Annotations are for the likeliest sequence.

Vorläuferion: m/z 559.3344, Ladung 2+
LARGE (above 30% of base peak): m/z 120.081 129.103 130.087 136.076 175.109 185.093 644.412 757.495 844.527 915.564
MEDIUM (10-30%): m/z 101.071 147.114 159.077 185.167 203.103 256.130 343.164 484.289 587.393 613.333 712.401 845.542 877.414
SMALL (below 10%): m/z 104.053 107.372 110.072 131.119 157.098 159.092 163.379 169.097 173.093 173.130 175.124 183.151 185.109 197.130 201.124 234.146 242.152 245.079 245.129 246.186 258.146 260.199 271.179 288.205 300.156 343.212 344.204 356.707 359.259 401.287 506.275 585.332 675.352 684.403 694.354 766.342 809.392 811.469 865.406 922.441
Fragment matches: 288.205 (y2 +IR) | 401.287 (y3 +I) | 587.393 (y5 +SV) | 644.412 (y6 +G) | 757.495 (y7 +L) | 844.527 (y8 +S) | 915.564 (y9 +A) | 203.103 (b2 +TT) | 271.179 (y2-NH3) | 185.093 (b2-H2O) | 256.130 (b3-H2O) | 343.164 (b4-H2O) | 175.109 (a2) | 159.077 (AS internal) | 173.093 (TA internal) | 173.130 (SL-CO internal) | 201.124 (SL internal) | 258.146 (SLG internal)
ID: TTASLGSVIIR - 0.99
Monoisotopic mass: 1116.6503 Da
Precursor error: +3.6 ppm
Explained intensity: 48%
Cleavages seen: 7 of 10
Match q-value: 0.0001
Protein's organism: Saccharomyces cerevisiae
Observed mass: 1116.654 Da
Order taken from the database: S7-V8, I10-R11

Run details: Derived from Saccharomyces cerevisiae. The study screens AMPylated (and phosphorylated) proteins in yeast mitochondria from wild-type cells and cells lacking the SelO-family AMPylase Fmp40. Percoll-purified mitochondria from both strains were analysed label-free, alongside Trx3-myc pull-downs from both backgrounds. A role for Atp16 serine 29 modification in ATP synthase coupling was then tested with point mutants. Sample conditions: material: mitochondria; genotype: wild type; method: Orbitrap Exploris 480, DDA positive mode. Peptides were produced with trypsin as the protease. The technique used to fragment the peptides was HCD.